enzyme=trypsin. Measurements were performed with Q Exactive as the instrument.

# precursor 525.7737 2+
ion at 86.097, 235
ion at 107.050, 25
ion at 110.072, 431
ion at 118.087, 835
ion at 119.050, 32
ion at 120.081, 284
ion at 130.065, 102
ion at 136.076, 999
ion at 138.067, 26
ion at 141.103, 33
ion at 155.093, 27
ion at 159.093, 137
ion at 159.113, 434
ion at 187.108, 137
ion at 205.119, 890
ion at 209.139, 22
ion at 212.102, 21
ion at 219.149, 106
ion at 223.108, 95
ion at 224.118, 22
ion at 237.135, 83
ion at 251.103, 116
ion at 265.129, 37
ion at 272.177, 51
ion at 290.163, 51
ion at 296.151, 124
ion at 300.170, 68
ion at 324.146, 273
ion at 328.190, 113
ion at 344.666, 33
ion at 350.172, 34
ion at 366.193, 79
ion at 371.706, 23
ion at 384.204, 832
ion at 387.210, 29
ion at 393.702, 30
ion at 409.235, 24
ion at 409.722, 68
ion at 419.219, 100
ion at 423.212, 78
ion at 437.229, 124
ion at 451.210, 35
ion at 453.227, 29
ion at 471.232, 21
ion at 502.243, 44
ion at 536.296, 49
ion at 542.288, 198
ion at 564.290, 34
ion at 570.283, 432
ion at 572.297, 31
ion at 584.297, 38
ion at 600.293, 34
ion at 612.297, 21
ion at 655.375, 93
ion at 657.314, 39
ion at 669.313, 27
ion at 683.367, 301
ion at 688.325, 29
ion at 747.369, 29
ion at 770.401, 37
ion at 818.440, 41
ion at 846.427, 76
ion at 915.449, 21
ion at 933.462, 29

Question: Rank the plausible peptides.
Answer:
1) FVHWLYSV, probability 0.99

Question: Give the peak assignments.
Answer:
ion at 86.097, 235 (imm(L/I))
ion at 107.050, 25 (?)
ion at 110.072, 431 (imm(H))
ion at 118.087, 835 (y1)
ion at 119.050, 32 (?)
ion at 120.081, 284 (imm(F))
ion at 130.065, 102 (?)
ion at 136.076, 999 (imm(Y))
ion at 138.067, 26 (?)
ion at 141.103, 33 (?)
ion at 155.093, 27 (?)
ion at 159.093, 137 (imm(W))
ion at 159.113, 434 (?)
ion at 187.108, 137 (y2-H2O)
ion at 205.119, 890 (y2)
ion at 209.139, 22 (internal VH-CO)
ion at 212.102, 21 (?)
ion at 219.149, 106 (a2)
ion at 223.108, 95 (internal YS-CO)
ion at 224.118, 22 (?)
ion at 237.135, 83 (internal VH)
ion at 251.103, 116 (internal YS)
ion at 265.129, 37 (?)
ion at 272.177, 51 (internal WL-CO)
ion at 290.163, 51 (?)
ion at 296.151, 124 (internal HW-CO)
ion at 300.170, 68 (internal WL)
ion at 324.146, 273 (internal HW)
ion at 328.190, 113 (?)
ion at 344.666, 33 (?)
ion at 350.172, 34 (y3-H2O)
ion at 366.193, 79 (b3-H2O)
ion at 371.706, 23 (?)
ion at 384.204, 832 (b3)
ion at 387.210, 29 (?)
ion at 393.702, 30 (y6-H2O++)
ion at 409.235, 24 (?)
ion at 409.722, 68 (?)
ion at 419.219, 100 (?)
ion at 423.212, 78 (internal VHW)
ion at 437.229, 124 (internal HWL)
ion at 451.210, 35 (?)
ion at 453.227, 29 (?)
ion at 471.232, 21 (?)
ion at 502.243, 44 (?)
ion at 536.296, 49 (internal VHWL)
ion at 542.288, 198 (a4)
ion at 564.290, 34 (?)
ion at 570.283, 432 (b4)
ion at 572.297, 31 (?)
ion at 584.297, 38 (?)
ion at 600.293, 34 (internal HWLY)
ion at 612.297, 21 (?)
ion at 655.375, 93 (a5)
ion at 657.314, 39 (?)
ion at 669.313, 27 (?)
ion at 683.367, 301 (b5)
ion at 688.325, 29 (?)
ion at 747.369, 29 (?)
ion at 770.401, 37 (?)
ion at 818.440, 41 (a6)
ion at 846.427, 76 (b6)
ion at 915.449, 21 (b7-H2O)
ion at 933.462, 29 (b7)

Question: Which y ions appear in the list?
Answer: y1 and y2.

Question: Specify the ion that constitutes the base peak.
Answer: Ion imm(Y) is the peak at m/z 136.076: the immonium ion of tyrosine.